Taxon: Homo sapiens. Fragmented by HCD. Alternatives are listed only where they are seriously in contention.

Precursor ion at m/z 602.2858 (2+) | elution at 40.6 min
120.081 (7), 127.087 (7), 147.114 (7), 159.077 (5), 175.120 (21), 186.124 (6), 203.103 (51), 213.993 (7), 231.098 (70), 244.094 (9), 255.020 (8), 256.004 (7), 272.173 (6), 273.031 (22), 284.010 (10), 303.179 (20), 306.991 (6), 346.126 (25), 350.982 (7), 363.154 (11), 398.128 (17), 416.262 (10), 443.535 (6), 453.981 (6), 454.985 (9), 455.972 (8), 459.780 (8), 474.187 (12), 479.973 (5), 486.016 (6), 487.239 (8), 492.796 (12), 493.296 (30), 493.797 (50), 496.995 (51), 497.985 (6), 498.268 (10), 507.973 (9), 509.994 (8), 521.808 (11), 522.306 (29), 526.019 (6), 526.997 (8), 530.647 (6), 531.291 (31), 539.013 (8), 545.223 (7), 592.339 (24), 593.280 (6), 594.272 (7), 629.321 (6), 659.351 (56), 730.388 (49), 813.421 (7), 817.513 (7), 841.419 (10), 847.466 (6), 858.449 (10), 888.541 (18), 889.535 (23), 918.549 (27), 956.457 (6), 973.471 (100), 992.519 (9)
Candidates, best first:
* TEDQAQDIQR, probability 99%
PTMs: none | Calculated monoisotopic mass: 1202.5527 Da | Precursor mass error: +3.6 ppm | Bonds covered: 8 of 9 | Taxon: Homo sapiens | Neutral mass: 1202.557 Da | Residues whose order the peaks leave open: T1-E2
Peak annotations:
m/z 175.120: y1
m/z 203.103: a2
m/z 231.098: b2
m/z 244.094: int DQ
m/z 303.179: y2
m/z 346.126: b3
m/z 416.262: y3
m/z 474.187: b4
m/z 487.239: y8(2+)
m/z 531.291: y4
m/z 545.223: b5
m/z 593.280: parent-18(2+)
m/z 659.351: y5
m/z 730.388: y6
m/z 841.419: y7-17
m/z 858.449: y7
m/z 956.457: y8-17
m/z 973.471: y8